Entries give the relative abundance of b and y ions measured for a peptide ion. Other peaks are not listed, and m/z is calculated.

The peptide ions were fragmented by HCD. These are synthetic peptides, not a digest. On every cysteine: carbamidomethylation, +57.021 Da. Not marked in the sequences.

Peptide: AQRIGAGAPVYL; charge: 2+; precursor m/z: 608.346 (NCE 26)
132.10 / 379 y1
200.10 / 169 b2
295.17 / 7407 y2
327.69 / 27 b7 2+
356.20 / 336 b3
363.21 / 694 b8 2+
394.23 / 74 y3
411.73 / 3743 b9 2+
461.27 / 2710 b10 2+
469.29 / 253 b4
491.29 / 2832 y4
526.31 / 288 b5
542.80 / 1788 b11 2+
562.32 / 110 y5
572.83 / 18 y11 2+
597.35 / 416 b6
619.34 / 40 y6
654.37 / 379 b7
690.38 / 36 y7
725.41 / 6641 b8
747.40 / 82 y8
822.46 / 67 b9
860.49 / 83 y9
921.53 / 10000 b10
1016.59 / 247 y10
1084.59 / 745 b11

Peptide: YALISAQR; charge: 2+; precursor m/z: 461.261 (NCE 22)
175.12 / 152 y1
235.11 / 5571 b2
287.67 / 90 y5 2+
303.18 / 617 y2
344.21 / 1171 y6 2+
348.19 / 3599 b3
374.21 / 824 y3
379.73 / 86 y7 2+
461.25 / 10000 y4
548.31 / 141 b5
574.33 / 5366 y5
619.34 / 24 b6
687.41 / 7017 y6
747.40 / 29 b7
758.45 / 1619 y7

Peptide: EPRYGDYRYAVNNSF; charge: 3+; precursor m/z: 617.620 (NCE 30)
166.09 / 10000 y1
227.10 / 125 b2
253.12 / 3547 y2
367.16 / 154 y3
383.20 / 150 b3
481.20 / 122 y4
519.24 / 651 b8 2+
600.78 / 465 b9 2+
603.29 / 223 b5
636.29 / 2437 b10 2+
685.83 / 4551 b11 2+
718.32 / 4055 b6
742.85 / 8901 b12 2+
799.87 / 7207 b13 2+
843.39 / 3008 b14 2+

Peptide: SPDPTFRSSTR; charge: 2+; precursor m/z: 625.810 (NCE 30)
175.12 / 314 y1
185.09 / 82 b2
276.17 / 26 y2
300.12 / 226 b3
450.23 / 130 y4
476.25 / 10000 y8 2+
533.77 / 546 y9 2+
582.29 / 102 y10 2+
1076.50 / 124 b10

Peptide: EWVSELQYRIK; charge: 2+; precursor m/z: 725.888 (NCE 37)
147.11 / 574 y1
260.20 / 393 y2
316.13 / 4297 b2
354.21 / 86 y5 2+
410.76 / 177 y6 2+
415.20 / 369 b3
416.30 / 983 y3
475.28 / 104 y7 2+
502.23 / 82 b4
518.79 / 494 y8 2+
568.33 / 233 y9 2+
579.36 / 2180 y4
631.27 / 100 b5
661.37 / 157 y10 2+
707.42 / 2974 y5
744.36 / 61 b6
820.50 / 4219 y6
949.55 / 2124 y7
1036.58 / 10000 y8
1135.65 / 4695 y9
1191.58 / 147 b9
1321.73 / 61 y10

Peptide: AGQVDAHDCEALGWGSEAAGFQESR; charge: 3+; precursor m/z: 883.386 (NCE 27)
129.07 / 156 b2
175.12 / 509 y1
257.12 / 886 b3
262.15 / 1326 y2
356.19 / 347 b4
391.19 / 793 y3
433.21 / 140 y8 2+
471.22 / 294 b5
519.25 / 1868 y4
541.25 / 95 y10 2+
542.21 / 1237 b10 2+
569.76 / 280 y11 2+
577.73 / 2019 b11 2+
634.27 / 786 b12 2+
662.78 / 2734 b13 2+
662.80 / 2734 y12 2+
666.32 / 1746 y5
679.32 / 452 b7
691.31 / 844 y13 2+
723.34 / 10000 y6
747.85 / 406 y14 2+
755.82 / 1527 b14 2+
784.33 / 1984 b15 2+
794.38 / 7725 y7
827.85 / 406 b16 2+
865.42 / 6562 y8
892.37 / 526 b17 2+
927.89 / 717 b18 2+
954.37 / 563 b9
963.41 / 497 b19 2+
991.92 / 206 b20 2+
994.46 / 2698 y9
1053.95 / 119 y19 2+
1065.45 / 111 b21 2+
1081.49 / 3313 y10
1083.42 / 1510 b10
1129.48 / 137 b22 2+
1138.51 / 8818 y11
1146.98 / 125 y21 2+
1154.45 / 3345 b11
1196.52 / 365 y22 2+
1267.54 / 3782 b12
1324.56 / 5562 b13
1381.61 / 2380 y13
1494.70 / 241 y14
1510.64 / 801 b14
1567.66 / 324 b15

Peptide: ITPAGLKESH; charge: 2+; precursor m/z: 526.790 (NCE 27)
156.08 / 209 y1
215.14 / 977 b2
243.11 / 175 y2
312.19 / 9 b3
335.68 / 52 y6 2+
371.20 / 128 y7 2+
372.15 / 50 y3
383.23 / 34 b4
419.72 / 10000 y8 2+
440.25 / 18 b5
470.25 / 939 y9 2+
500.25 / 118 y4
553.33 / 18 b6
613.33 / 43 y5
670.35 / 307 y6
681.43 / 4 b7
741.39 / 173 y7
810.47 / 28 b8
838.44 / 1223 y8
897.50 / 31 b9
939.49 / 23 y9

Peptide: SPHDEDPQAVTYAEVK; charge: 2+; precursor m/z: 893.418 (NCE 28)
147.11 / 439 y1
185.09 / 236 b2
246.18 / 739 y2
322.15 / 584 b3
375.22 / 218 y3
437.18 / 289 b4
446.26 / 484 y4
453.68 / 39 b8 2+
489.20 / 169 b9 2+
538.74 / 45 b10 2+
553.30 / 38 y10 2+
566.22 / 250 b5
589.26 / 202 b11 2+
609.32 / 446 y5
670.79 / 130 b12 2+
681.25 / 1021 b6
706.31 / 200 b13 2+
710.37 / 927 y6
770.83 / 164 b14 2+
801.38 / 10000 y14 2+
809.44 / 316 y7
849.90 / 615 y15 2+
880.48 / 269 y8
906.36 / 145 b8
977.40 / 283 b9
1008.54 / 43 y9
1076.46 / 490 b10
1105.59 / 2959 y10
1177.51 / 152 b11
1220.62 / 591 y11
1340.58 / 167 b12
1349.66 / 564 y12
1411.61 / 121 b13
1464.69 / 890 y13
1540.66 / 221 b14
1601.74 / 308 y14
1639.72 / 94 b15